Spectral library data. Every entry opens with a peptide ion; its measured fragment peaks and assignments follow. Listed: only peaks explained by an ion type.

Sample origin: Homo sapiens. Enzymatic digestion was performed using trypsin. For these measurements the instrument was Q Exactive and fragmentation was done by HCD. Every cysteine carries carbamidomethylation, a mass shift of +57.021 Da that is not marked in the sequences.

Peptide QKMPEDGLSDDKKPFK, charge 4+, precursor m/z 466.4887
102.055	19	E immonium
104.053	11	M immonium
120.081	11	b2-H2O 2+
129.102	100	y1-H2O
130.086	25	y1-NH3
147.113	29	y1
199.108	12	internal-PE-CO
227.102	19	internal-PE
239.150	10	b2-H2O
240.134	40	b2-NH3
244.129	10	internal-DK
294.181	15	y2
324.216	10	y5 2+
342.129	15	internal-PED
371.174	41	b3-NH3
373.224	11	y3-H2O
381.728	16	y6 2+
388.201	10	b3
391.233	52	y3
473.752	15	y8-H2O 2+
482.758	41	y8 2+
519.328	18	y4
567.810	18	y10 2+
597.270	12	b5-NH3
625.323	21	y11 2+
647.422	12	y5
738.369	14	y13 2+
762.448	12	y6
769.316	10	b7-NH3
877.476	11	y7
964.507	28	y8
Probability: 0.99